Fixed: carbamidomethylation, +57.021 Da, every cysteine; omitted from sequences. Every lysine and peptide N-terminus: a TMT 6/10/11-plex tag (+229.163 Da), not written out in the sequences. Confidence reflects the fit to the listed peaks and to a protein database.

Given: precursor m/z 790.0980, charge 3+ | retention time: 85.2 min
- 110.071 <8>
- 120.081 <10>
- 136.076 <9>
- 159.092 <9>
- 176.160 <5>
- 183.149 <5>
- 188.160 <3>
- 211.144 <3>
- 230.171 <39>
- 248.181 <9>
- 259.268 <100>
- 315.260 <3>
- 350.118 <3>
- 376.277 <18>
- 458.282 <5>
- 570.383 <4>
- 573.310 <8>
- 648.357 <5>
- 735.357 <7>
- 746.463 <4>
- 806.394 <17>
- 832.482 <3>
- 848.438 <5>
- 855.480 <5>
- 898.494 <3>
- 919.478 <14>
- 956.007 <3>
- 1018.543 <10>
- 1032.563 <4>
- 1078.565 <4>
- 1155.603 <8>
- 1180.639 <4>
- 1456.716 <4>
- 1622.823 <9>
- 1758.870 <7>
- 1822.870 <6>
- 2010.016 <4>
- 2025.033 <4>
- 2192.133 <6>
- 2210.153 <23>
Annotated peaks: y1 +K (376.277), y4 +QLE (746.463), y8 (1180.639), y13^2 (898.494), y14^2 +D (956.007), b2 +ID (458.282), b3 +D (573.310), b5 +QF (848.438), b12 (1622.823), a1 (315.260), Imm-F (120.081), intact tag (230.171)
Candidate: IDDQFIINPTVDQLEK and a sodium ion in place of a proton (+21.982 Da), position not fixed by the fragments (0.40); alternatively something unlisted (0.60)
Precursor neutral mass: 2367.272 Da

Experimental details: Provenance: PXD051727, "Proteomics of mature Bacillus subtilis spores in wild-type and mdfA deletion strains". Sample organism: Bacillus subtilis PY79. Conditions of this sample: strain: PY79; material: mature spores; extract: high pH reversed-phase peptide fraction; fraction: 4. Cleavage enzyme: trypsin. MS used: Orbitrap Fusion.